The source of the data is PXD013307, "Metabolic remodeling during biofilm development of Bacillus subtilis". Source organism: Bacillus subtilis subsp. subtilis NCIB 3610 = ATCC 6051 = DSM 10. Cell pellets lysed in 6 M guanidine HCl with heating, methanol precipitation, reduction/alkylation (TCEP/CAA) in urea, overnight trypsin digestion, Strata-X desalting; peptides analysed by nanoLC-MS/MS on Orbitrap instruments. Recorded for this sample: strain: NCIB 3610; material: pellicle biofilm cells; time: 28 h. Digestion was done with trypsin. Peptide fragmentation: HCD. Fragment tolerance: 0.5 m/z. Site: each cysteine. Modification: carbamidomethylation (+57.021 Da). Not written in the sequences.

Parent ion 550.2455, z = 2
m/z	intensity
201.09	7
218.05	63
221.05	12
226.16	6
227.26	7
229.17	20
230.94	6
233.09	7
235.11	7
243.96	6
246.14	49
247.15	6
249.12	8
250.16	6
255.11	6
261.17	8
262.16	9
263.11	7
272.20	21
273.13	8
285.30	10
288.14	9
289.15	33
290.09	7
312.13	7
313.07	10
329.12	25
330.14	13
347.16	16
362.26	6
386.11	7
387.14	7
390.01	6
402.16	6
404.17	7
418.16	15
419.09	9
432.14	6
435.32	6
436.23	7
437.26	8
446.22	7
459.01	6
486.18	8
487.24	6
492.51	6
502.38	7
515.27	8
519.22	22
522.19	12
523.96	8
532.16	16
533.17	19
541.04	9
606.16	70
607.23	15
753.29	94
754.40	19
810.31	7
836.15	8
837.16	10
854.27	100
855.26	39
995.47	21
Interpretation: NMTFSTENR
How sure: high
Elemental formula: C44H70N14O17S
Precursor error: +0.0 ppm
Explained intensity: 58%
Backbone bonds with an ion: 6 of 8
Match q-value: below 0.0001
Residues whose order the peaks leave open: N1-M2, N8-R9
Ions assigned:
* 289.15 = y2 +NR
* 418.16 = y3 +E
* 519.22 = y4 +T
* 606.16 = y5 +S
* 753.29 = y6 +F
* 854.27 = y7 +T
* 246.14 = b2 +NM
* 347.16 = b3 +T
* 229.17 = b2-NH3
* 329.12 = b3-H2O
* 218.05 = a2
* 541.04 = p-H2O++
* 607.23 = y5 iso1
* 754.40 = y6 iso1
* 855.26 = y7 iso1